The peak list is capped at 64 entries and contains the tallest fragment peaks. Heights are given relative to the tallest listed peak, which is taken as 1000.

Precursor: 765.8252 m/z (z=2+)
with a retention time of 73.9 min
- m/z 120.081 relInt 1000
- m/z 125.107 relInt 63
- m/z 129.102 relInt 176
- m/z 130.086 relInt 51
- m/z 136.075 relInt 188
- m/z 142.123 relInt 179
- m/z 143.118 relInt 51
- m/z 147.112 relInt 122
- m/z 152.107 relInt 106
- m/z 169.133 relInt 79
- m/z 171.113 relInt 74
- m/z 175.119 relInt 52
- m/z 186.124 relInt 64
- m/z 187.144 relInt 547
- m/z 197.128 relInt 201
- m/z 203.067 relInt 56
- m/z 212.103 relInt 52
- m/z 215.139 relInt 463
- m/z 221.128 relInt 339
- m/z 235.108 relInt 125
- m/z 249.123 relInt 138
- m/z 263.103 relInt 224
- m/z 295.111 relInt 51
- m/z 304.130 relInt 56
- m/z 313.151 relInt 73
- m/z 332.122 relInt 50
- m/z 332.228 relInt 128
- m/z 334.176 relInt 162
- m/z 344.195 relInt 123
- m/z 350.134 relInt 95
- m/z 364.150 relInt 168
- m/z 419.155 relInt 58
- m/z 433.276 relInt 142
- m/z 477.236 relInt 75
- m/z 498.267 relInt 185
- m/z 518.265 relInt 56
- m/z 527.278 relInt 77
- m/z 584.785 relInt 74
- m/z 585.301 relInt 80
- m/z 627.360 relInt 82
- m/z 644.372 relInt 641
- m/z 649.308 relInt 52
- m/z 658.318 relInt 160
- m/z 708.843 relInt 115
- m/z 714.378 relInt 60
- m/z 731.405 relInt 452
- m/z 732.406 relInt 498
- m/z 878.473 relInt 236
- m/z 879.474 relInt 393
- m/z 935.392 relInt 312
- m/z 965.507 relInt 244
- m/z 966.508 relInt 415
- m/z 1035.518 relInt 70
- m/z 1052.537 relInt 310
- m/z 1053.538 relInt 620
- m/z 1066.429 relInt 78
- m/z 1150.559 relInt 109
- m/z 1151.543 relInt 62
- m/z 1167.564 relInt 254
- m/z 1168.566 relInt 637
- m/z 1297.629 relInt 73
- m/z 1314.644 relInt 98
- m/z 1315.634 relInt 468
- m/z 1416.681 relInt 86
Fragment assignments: y1 +K 147.112 | y9 935.392 | y10 +M 1066.429 | b2 +AV 171.113 | b3 +Y 334.176 | y1-H2O 129.102 | y1-NH3 130.086 | a2 143.118 | Y immonium 136.075
Top hit: AVYMMPTEGDDSSK (fairly confident)
PTMs: none
Chemical formula: C63H99N15O25S2
Calculated monoisotopic mass: 1529.6378 Da
Mass error: -1.3 ppm
Species: Mus musculus
Precursor neutral mass: 1529.636 Da
Likely interfering peptide: LTFDSSFSPNTGKK [z=2] - b2 215.139 | y3 332.228 | y4 433.276 | b4 477.236 | y6 644.372 | y7 731.405 | y8 878.473 | y9 965.507 | y10 1052.537 | y11 1167.564

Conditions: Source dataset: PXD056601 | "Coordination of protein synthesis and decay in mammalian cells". The biological source of the sample is Mus musculus. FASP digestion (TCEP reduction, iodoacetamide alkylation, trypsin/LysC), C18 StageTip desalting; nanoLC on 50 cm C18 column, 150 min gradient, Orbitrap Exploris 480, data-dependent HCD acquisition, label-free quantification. Digestion enzyme: trypsin. Setup: Orbitrap Exploris 480, HCD.